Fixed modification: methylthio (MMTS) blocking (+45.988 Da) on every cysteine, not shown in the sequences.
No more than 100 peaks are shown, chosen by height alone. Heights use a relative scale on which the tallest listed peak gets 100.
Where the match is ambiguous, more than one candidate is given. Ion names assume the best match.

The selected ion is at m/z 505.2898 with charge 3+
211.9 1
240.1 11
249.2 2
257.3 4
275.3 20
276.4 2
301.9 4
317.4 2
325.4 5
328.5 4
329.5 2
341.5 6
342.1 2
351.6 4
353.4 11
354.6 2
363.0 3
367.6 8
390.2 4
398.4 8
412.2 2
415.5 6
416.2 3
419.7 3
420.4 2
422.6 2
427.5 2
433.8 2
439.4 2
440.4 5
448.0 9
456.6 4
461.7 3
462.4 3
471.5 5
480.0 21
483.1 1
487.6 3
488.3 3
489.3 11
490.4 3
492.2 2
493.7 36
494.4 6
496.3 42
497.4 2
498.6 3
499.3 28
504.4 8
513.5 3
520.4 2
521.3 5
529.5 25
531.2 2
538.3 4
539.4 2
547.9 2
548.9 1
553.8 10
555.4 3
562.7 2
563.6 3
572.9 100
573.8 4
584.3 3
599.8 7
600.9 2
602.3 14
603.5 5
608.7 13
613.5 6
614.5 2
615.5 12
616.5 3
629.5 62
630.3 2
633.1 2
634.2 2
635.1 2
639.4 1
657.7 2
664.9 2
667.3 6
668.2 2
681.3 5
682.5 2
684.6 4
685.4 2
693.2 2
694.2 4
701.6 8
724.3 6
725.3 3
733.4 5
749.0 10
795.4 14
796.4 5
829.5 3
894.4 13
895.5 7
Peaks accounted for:
* 572.9 = y11²⁺
* 629.5 = y12²⁺
* 499.3 = p-H2O³⁺
* 529.5 = y10²⁺
* 480.0 = y9²⁺
* 275.3 = y2
* 602.3 = y5
* 795.4 = b8-H2O
* 240.1 = b2-NH3
* 353.4 = y10³⁺ or b3-NH3
* 489.3 = y4
* 553.8 = b11-H2O²⁺
* 448.0 = b9-H2O²⁺
* 701.6 = y6
* 796.4 = b8-H2O 13C
* 603.5 = y5 13C
* 390.2 = y3
* 829.5 = y8
* 490.4 = y4 13C
Top hit: QQLSVEGAVIVDKK - 0.99
Modifications: none; Theoretical neutral mass: 1512.8512 Da; Explained intensity: 49%; Bond coverage: 10 of 13; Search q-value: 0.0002

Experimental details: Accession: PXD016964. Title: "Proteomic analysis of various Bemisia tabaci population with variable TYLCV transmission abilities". Sample organism: Bemisia tabaci. The sample: material: whole adult insects; medium: cotton seedlings. The protease here was trypsin. Analysis was carried out on LTQ Orbitrap Velos. MS2 resolution: low (0.5 m/z tolerance).